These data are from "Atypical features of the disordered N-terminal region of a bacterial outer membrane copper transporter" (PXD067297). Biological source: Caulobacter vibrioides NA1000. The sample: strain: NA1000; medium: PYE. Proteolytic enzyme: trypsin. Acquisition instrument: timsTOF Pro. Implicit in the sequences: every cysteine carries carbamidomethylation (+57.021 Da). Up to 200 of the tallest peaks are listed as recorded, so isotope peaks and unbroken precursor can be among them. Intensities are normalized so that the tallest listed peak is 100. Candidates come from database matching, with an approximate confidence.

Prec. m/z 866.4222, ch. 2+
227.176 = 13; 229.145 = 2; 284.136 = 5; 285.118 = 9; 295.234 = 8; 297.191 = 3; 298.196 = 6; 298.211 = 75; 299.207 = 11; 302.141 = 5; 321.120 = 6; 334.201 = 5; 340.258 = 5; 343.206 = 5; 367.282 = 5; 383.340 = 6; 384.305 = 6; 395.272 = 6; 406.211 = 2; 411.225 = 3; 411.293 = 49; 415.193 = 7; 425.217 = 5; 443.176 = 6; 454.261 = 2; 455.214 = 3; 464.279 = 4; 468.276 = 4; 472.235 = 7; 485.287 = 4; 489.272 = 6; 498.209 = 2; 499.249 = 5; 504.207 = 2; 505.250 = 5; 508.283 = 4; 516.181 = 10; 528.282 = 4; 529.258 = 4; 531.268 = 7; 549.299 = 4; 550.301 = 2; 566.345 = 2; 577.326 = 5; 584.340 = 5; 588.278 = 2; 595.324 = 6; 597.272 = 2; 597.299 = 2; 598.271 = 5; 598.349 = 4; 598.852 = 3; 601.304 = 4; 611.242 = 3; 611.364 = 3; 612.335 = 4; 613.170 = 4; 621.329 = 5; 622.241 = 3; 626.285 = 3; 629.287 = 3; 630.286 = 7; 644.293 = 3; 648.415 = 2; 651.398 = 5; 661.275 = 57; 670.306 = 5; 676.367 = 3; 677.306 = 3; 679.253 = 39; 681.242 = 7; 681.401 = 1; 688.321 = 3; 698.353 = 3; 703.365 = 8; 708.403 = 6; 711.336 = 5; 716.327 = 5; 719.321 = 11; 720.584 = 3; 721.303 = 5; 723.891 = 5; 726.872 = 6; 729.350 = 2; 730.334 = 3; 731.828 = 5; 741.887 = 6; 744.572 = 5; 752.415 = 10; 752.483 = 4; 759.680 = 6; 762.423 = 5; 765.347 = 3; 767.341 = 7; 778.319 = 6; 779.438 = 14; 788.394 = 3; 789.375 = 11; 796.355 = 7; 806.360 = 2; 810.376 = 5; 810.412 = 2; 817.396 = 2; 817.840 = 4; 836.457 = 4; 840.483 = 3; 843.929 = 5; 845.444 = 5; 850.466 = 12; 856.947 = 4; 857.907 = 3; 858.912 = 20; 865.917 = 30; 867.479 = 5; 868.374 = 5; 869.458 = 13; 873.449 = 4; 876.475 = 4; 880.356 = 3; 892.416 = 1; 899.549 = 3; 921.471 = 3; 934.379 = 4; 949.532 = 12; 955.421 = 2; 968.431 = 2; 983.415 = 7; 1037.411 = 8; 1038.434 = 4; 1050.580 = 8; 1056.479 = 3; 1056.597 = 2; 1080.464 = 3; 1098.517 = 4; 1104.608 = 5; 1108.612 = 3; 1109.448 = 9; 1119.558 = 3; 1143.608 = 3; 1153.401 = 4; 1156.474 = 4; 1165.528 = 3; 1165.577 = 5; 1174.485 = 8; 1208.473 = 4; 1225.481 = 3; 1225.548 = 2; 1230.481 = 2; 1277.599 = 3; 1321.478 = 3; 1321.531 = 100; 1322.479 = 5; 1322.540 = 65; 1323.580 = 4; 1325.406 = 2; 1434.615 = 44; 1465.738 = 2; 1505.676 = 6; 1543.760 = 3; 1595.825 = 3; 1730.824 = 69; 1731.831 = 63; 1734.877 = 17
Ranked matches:
* LIALPDETTVYCAHE - 90%
Mods: only the fixed ones; Chemical formula: C76H118N18O26S; Calculated monoisotopic mass: 1730.8185 Da; Precursor mass error: +6.5 ppm; Share of listed intensity explained: 38%; Bond coverage: 9 of 14; Protein match: Hydroxyacylglutathione hydrolase (gloB, A0A0H3C4Z8); Organism: Caulobacter vibrioides; Precursor neutral mass: 1730.830 Da; Termini: one end was not made by the enzyme; Order not shown by the fragments: P5-D6, C12-A13, H14-E15
Matched peaks:
* 227.176 = b2
* 285.118 = y2
* 298.211 = b3
* 411.293 = b4
* 443.176 = int. PDET
* 455.214 = int. LPDE
* 516.181 = y4
* 661.275 = y11++
* 679.253 = y5
* 752.415 = b7
* 778.319 = y6
* 857.907 = parent-NH3++
* 1109.448 = y9
* 1321.531 = y11
* 1322.540 = y11 isotope
* 1434.615 = y12
* 1505.676 = y13